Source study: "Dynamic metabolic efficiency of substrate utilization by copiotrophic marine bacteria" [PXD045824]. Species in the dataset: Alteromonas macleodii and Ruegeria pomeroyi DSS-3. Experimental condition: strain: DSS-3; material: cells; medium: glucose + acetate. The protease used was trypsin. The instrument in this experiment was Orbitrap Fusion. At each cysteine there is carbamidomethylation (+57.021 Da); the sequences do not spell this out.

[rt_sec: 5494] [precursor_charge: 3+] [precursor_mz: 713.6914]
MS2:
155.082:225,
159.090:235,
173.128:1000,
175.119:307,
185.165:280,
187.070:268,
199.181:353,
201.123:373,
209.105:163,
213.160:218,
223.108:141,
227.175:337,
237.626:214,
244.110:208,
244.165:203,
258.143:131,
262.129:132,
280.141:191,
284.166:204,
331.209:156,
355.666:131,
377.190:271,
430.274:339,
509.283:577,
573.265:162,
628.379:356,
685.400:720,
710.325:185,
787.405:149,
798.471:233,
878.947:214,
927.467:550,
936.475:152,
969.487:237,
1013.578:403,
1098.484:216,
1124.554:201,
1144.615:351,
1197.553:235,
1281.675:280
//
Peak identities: 175.12 is y1; 331.21 is y3; 430.27 is y4; 628.38 is y6; 685.40 is y7; 798.47 is y8; 1013.58 is y10; 1144.62 is y11; 1281.68 is y12; 878.95 is y17^2; 927.47 is y18^2; 187.07 is b2; 258.14 is a3; 280.14 is int(AAH); 573.27 is int(PGFEAA)
Hits: {"ADVPGFEAAHMSQLGPTVGVR": 0.99}
Molecular formula: C93H147N27O29S; Calculated monoisotopic mass: 2138.0579 Da; Precursor mass error: -2.6 ppm; Intensity explained: 41%; Bond coverage: 12 of 20; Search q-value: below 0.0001; Species: Ruegeria pomeroyi; Stretches of unproven order: A1-D2, G5-A9, S12-Q13, P16-T17, G19-V20